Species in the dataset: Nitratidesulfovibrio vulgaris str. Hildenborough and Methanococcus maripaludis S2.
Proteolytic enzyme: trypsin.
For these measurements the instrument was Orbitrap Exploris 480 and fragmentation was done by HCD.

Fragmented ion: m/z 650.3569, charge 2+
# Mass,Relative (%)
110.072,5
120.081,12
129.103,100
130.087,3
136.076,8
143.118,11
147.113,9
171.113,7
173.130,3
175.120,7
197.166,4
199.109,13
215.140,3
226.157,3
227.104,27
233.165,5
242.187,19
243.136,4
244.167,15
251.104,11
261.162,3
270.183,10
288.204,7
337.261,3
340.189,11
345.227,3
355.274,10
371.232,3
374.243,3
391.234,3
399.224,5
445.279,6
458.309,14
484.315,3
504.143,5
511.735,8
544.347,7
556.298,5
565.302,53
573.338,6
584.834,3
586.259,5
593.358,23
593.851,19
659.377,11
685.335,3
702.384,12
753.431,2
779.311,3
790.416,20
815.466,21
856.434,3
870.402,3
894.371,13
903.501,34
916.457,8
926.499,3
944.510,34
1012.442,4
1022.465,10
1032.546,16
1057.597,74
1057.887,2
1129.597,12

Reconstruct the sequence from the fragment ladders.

With a charge of 2+, the precursor at m/z 650.3569 amounts to 1298.699 Da as a neutral molecule.

y-ion series, C-terminus onward, starting at 19.018 (water plus a proton):
y1 147.113: +128.095 = K
y3 374.243: +227.130 = a gap that could be A + R, or L/I + N, or Q + V
y4 445.279: +71.036 = A
y5 544.347: +99.068 = V
y6 659.377: +115.030 = D
y7 790.416: +131.039 = M
y8 903.501: +113.085 = L/I
y9 1032.546: +129.045 = E
y10 1129.597: +97.051 = P
End of the y ladder to MH+: 170.11 = a gap that could be A + V, or G + L/I

What the steps support is [170.11]PELMDVA[227.130]K; they leave the rest open. Mass does not tell L from I, so L stands for either.

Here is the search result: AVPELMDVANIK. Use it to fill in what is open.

AV accounts for the 170.11 gap (calc. 170.106).
NI accounts for the 227.130 gap (calc. 227.127).
Total: 1298.690 Da calculated, 1298.699 Da from the precursor.

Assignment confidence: confident
Annotated peaks: 129.10 y1-H2O, 130.09 y1-NH3, 143.12 a2, 147.11 y1, 171.11 b2, 340.19 internal PEL, 374.24 y3, 445.28 y4, 544.35 y5, 556.30 y10-H2O^2+, 565.30 y10^2+, 586.26 internal PELMD, 659.38 y6, 790.42 y7, 903.50 y8, 1032.55 y9, 1129.60 y10
Likely co-fragmented peptide: IKLELEDLGLR [z=2] - 175.12 y1, 242.19 b2, 288.20 y2, 345.23 y3, 355.27 b3, 458.31 y4, 484.32 b4, 573.34 y5, 702.38 y6, 815.47 y7, 944.51 y8, 1057.60 y9